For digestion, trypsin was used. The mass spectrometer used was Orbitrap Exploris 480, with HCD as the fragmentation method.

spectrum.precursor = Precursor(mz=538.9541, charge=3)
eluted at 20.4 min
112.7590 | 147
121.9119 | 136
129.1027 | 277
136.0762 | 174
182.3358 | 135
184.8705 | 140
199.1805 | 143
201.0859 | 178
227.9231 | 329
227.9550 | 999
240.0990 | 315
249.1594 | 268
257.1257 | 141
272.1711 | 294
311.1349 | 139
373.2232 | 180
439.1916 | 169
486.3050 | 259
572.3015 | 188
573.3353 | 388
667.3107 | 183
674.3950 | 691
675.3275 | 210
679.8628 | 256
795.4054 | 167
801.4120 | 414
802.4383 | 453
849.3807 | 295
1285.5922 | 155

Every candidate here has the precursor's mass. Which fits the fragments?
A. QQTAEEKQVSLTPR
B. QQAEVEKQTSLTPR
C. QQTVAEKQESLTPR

B (QQAEVEKQTSLTPR). b and y ions matched to peaks: 6 for A, 8 for B and 6 for C.

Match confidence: 0.99
Fragment annotation: 201.09 (int. AE), 240.10 (b2-NH3), 257.13 (b2), 272.17 (y2), 311.13 (b3-NH3), 373.22 (y3), 439.19 (b4-H2O), 486.31 (y4), 573.34 (y5), 667.31 (b6-H2O), 674.40 (y6), 679.86 (y12^2+), 795.41 (b7-H2O), 802.44 (y7)